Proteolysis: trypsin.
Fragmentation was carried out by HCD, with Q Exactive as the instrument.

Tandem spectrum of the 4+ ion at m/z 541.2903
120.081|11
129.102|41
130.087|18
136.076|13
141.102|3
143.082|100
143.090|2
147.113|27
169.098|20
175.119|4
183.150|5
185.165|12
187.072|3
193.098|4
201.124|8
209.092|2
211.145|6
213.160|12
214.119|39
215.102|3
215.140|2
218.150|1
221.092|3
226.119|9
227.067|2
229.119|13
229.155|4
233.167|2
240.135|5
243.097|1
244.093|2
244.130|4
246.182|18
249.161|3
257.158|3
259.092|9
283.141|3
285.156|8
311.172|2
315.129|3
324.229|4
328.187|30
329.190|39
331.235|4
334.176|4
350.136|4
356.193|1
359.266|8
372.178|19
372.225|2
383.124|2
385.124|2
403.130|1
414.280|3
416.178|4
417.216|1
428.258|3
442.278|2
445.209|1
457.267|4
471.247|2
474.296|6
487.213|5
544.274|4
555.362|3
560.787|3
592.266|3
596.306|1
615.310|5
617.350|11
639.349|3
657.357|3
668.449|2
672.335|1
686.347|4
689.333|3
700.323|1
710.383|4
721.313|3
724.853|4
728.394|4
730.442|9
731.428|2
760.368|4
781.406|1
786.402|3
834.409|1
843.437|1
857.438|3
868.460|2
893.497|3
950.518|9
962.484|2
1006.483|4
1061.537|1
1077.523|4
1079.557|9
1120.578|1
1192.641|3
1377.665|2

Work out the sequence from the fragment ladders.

The precursor at m/z 541.2903, charge 4+, has a neutral mass of 2161.132 Da.

y series, read from the C-terminus, beginning at water plus a proton (19.018):
y1 147.113: +128.095 = K
y2 246.182: +99.069 = V
y3 359.266: +113.084 = L/I
y4 474.296: +115.030 = D
y5 617.350: +143.054 = E(+14.02)
y6 730.442: +113.092 = L/I
y7 893.497: +163.055 = Y
y8 950.518: +57.021 = G
y9 1079.557: +129.039 = E
y10 1192.641: +113.084 = L/I
Between the last y ion and the whole peptide (MH+): 969.50 = a stretch of undetermined residues

b series, N-terminal end first, starting from the mass of a proton (1.007):
b2 143.082: +142.075 = maybe A + A
b3 214.119: +71.037 = A
b4 285.156: +71.037 = A
b5 356.193: +71.037 = A

Joining the ladders at b 356.193 and y 1192.641: 614.31 = a stretch of undetermined residues

Partial sequence: (142.075 Da)AAA(614.31 Da)LEGYLE[+14.0157]DLVK. L stands for leucine or isoleucine, which have the same mass.

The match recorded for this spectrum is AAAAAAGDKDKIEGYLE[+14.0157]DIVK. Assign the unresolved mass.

AA weighs 142.074, for the gap of 142.075.
AGDKDK weighs 614.302, for the gap of 614.31.
The peptide's calculated mass is 2161.127 Da.

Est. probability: 90%
Assignments:
| m/z | ion |
|---|---|
| 143.082 | b2+ |
| 129.102 | y1-H2O+ |
| 214.119 | b3+ |
| 328.187 | int DIV |
| 147.113 | y1+ |
| 372.178 | int LE[+14.0157]D |
| 130.087 | y1-NH3+ |
| 246.182 | y2+ |
| 136.076 | immonium Y |
| 229.119 | int DI |
| 213.160 | int IV |
| 185.165 | int IV-CO |
| 617.350 | y5+ |
| 950.518 | y8+ |
| 1079.557 | y9+ |
| 730.442 | y6+ |
| 259.092 | int E[+14.0157]D |
| 359.266 | y3+ |
| 201.124 | int DI-CO |
| 285.156 | b4+ |
| 474.296 | y4+ |
| 244.130 | int DK |
| 193.098 | int GY-CO |
| 416.178 | int GDKD |
| 457.267 | y4-NH3+ |
| 350.136 | int EGY |
| 229.155 | y2-NH3+ |
| 334.176 | int GYL |
| 221.092 | int GY |
| 315.129 | int AAGD |
| 1192.641 | y10+ |
| 893.497 | y7+ |
| 187.072 | int EG |
| 868.460 | y15++ |
| 372.225 | int KDK |
| 244.093 | int AGD |
| 471.247 | int E[+14.0157]DIV |
| 356.193 | b5+ |